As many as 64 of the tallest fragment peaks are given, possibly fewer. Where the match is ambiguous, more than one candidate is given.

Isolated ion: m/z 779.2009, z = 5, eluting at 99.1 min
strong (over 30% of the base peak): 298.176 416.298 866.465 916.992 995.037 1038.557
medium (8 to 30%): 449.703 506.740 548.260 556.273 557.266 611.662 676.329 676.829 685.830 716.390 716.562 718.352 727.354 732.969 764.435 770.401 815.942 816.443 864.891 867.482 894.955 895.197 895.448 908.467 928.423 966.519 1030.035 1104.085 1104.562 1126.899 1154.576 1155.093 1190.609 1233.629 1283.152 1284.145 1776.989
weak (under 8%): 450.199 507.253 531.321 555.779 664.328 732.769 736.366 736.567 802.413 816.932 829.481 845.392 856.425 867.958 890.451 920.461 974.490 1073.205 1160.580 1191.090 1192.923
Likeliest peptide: LTTPTYGDLN(deam)HLVSATMSGVTTCLRFPGQLNADLRK
Conf.: 70%
Also possible: LTTPTYGDLNHLVSATMSGVTTCLRFPGQLNADLRK with an M+1 precursor 10%
Precursor neutral mass: 3890.968 Da
Marked peaks for the leading candidate: b3-H2O (298.18) | y3 (416.30) | y4 (531.32) | y16^3+ (611.66) | b12^2+ (664.33) | y34^5+ (736.37) | y34^5+ M+1 (736.57) | y13^2+ (764.44) | y14^2+ (815.94) | y14^2+ M+1 (816.44) | y7 (829.48) | y15^2+ (866.47) | y16-NH3^2+ (908.47) | y16^2+ (916.99) | y17^2+ (966.52) | y18^2+ (995.04) | y19-NH3^2+ (1030.04) | y19^2+ (1038.56) | y20^2+ (1104.09) | y31^3+ (1126.90) | y21^2+ (1154.58) | y32^3+ (1160.58) | y33^3+ (1192.92) | y23^2+ (1233.63) | y24^2+ (1283.15)

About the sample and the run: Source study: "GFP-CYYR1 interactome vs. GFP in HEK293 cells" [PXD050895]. The material is from Homo sapiens. Sample conditions: strain: HEK293; material: cell lysate; extract: GFP-Trap affinity pull-down. The peptides come from proteins digested with trypsin. Instrument and fragmentation method: Q Exactive HF-X, HCD.